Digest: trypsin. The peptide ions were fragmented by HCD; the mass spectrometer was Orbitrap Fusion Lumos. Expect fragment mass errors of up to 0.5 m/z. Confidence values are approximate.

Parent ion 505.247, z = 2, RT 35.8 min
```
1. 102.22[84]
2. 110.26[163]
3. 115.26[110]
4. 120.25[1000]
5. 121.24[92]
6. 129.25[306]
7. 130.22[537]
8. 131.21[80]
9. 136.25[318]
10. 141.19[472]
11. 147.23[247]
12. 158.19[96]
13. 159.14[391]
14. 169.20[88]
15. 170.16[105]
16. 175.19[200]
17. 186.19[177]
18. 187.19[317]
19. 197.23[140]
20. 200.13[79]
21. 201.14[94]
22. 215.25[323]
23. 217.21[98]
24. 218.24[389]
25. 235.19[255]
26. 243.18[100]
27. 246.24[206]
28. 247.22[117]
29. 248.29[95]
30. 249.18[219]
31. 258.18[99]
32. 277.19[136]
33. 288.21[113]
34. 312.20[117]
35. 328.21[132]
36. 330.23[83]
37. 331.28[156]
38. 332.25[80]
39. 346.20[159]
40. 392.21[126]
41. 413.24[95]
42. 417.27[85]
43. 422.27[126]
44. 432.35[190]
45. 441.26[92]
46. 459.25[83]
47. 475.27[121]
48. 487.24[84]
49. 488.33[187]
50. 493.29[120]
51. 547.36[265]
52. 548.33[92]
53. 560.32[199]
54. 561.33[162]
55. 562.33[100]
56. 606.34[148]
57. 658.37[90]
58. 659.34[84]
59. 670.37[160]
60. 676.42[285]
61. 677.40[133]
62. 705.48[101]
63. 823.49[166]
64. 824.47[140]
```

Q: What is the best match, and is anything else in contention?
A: ADFEDTIAK
Match probability: 0.99

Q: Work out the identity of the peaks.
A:
120.25 → immonium F
129.25 → y1-H2O
147.23 → y1
159.14 → a2
169.20 → b2-H2O
187.19 → b2
200.13 → y2-H2O
201.14 → y2-NH3
218.24 → y2
331.28 → y3
432.35 → y4
547.36 → y5
548.33 → y5 M+1
560.32 → b5-H2O
658.37 → y6-H2O
676.42 → y6
677.40 → y6 M+1
823.49 → y7

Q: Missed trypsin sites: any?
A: No missed cleavages.

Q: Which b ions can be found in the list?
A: b2.